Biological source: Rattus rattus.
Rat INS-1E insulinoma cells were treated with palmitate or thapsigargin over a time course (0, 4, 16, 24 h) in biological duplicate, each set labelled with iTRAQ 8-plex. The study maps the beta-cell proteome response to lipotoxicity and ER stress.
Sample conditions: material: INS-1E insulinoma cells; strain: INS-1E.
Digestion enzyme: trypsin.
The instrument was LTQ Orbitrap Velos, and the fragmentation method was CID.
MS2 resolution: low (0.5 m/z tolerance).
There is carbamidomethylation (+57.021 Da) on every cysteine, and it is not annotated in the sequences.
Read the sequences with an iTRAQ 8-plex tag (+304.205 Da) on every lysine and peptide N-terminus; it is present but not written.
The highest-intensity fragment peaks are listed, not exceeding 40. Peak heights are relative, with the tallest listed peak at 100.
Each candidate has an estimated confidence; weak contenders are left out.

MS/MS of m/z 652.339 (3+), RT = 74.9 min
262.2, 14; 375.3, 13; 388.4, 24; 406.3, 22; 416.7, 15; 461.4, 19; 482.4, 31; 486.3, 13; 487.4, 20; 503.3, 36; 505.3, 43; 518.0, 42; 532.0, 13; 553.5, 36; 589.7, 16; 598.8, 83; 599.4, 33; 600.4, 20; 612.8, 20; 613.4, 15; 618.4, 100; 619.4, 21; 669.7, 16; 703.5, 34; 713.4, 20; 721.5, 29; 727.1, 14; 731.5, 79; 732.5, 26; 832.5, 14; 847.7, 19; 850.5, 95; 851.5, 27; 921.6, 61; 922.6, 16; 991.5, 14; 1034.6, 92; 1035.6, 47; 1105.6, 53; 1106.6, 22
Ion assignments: 262.2 = y2 +SR; 375.3 = y3 +I; 503.3 = y4 +Q; 618.4 = y5 +D; 731.5 = y6 +L; 482.4 = y8++ +S[Dehydrated]Y; 1034.6 = y9 +A; 518.0 = y9++; 1105.6 = y10 +A; 553.5 = y10++; 406.3 = b1 +T; 505.3 = b2 +V; 721.5 = b4 +ES; 850.5 = b5 +E; 921.6 = b6 +A; 461.4 = b6++; 612.8 = b9++ +AS[Dehydrated]Y; 669.7 = b10++ +L; 727.1 = b11++ +D; 847.7 = b13++ +QI; 486.3 = y4-NH3; 713.4 = y6-H2O; 487.4 = b2-H2O; 703.5 = b4-H2O; 832.5 = b5-H2O; 619.4 = y5 M+1; 732.5 = y6 M+1; 851.5 = b5 M+1; 922.6 = b6 M+1; 1035.6 = y9 M+1; 1106.6 = y10 M+1
Candidate peptides:
1) TVESEAAS[Dehydrated]YLDQISR (probable, 85%)
Modified residues: dehydration on S8
Chemical formula: C77[13C]7H135N22[15N]O30
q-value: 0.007
Stretches of unproven order: E3-S4, S8-Y9, S14-R15